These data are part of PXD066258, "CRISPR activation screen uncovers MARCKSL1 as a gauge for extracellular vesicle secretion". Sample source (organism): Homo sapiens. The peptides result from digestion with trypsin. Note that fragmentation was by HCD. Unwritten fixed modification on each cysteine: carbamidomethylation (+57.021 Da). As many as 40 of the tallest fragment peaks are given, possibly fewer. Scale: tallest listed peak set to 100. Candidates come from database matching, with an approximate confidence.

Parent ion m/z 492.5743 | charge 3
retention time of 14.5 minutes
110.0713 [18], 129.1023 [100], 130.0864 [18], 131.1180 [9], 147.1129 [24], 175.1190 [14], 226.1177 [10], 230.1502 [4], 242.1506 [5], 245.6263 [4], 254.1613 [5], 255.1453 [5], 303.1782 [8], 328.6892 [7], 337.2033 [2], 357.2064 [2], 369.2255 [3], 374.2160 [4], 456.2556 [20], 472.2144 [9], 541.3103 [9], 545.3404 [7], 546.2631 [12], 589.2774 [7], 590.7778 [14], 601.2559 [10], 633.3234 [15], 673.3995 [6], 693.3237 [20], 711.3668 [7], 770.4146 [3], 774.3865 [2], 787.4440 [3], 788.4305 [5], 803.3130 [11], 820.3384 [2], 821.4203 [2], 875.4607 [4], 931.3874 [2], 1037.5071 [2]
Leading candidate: GREEESDQIREK (near certain)
PTMs: none | Molecular formula: C58H98N20O25 | Share of listed intensity explained: 50% | Bonds covered: 6 of 11 | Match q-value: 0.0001 | Taxon: Homo sapiens | Measured neutral mass: 1474.701 Da | Residues whose order the peaks leave open: G1-E4, I9-E11
Fragment matches:
147.1129 y1
545.3404 y4
673.3995 y5
337.2033 y5++
788.4305 y6
875.4607 y7
472.2144 b4
601.2559 b5
803.3130 b7
931.3874 b8
129.1023 y1-H2O
130.0864 y1-NH3
328.6892 y5-NH3++
770.4146 y6-H2O